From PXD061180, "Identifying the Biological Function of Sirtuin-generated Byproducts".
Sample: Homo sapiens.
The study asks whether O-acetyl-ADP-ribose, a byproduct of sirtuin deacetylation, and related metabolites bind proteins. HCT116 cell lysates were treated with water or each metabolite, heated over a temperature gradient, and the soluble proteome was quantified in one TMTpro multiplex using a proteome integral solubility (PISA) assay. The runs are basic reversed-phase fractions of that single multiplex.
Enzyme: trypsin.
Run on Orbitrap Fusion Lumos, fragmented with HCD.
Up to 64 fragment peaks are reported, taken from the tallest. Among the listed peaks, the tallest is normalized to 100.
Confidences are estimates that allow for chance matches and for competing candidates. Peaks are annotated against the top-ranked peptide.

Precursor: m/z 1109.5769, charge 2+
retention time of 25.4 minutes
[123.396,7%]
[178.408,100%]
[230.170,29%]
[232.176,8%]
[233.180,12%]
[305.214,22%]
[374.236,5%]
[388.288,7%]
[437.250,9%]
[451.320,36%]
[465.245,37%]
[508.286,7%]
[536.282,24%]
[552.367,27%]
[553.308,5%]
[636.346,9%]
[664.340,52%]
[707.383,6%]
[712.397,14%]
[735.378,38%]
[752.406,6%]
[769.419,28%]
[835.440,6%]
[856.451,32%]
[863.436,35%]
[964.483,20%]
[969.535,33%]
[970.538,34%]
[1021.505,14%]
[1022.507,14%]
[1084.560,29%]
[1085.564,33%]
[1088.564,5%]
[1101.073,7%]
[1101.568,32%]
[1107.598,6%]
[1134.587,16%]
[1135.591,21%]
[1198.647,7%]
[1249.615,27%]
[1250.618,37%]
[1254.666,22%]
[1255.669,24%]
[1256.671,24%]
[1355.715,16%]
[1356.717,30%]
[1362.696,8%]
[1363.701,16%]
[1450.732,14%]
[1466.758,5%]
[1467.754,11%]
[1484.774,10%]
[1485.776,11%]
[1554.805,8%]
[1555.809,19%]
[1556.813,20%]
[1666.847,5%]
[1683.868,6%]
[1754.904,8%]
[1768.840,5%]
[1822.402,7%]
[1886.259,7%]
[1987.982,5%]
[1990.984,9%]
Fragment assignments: 305.21 is cleaved tag | 437.25 is a1 | 451.32 is y1 | 465.25 is b1 | 508.29 is a2 | 536.28 is b2 | 552.37 is y2 | 636.35 is a3 | 664.34 is b3 | 707.38 is a4 | 712.40 is y3 | 735.38 is b4 | 769.42 is y4 | 835.44 is a5 | 856.45 is y5 | 863.44 is b5 | 964.48 is b6 | 969.54 is y6 | 970.54 is y6 13C | 1021.51 is b7 | 1022.51 is b7 13C | 1084.56 is y7 | 1085.56 is y7 13C | 1134.59 is b8 | 1135.59 is b8 13C | 1249.62 is b9 | 1250.62 is b9 13C | 1254.67 is y9 | 1255.67 is y9 13C | 1256.67 is y9 13C2 | 1355.72 is y10 | 1362.70 is b10 | 1466.76 is y11-NH3 | 1554.81 is y12
First choice: (+304.21)-C(+57.02)AQAQTGIDLSGC(+57.02)TK(+304.21)
P(correct): 0.99
PTMs: a TMTpro tag on the N-terminus, carbamidomethylation on C1, carbamidomethylation on C13 and a TMTpro tag on K15; Elemental formula: C79[13C]14H158N22[15N]4O31S2; Monoisotopic mass: 2217.1379 Da; Error: +0.6 ppm; Taxon: Homo sapiens; Observed mass: 2217.139 Da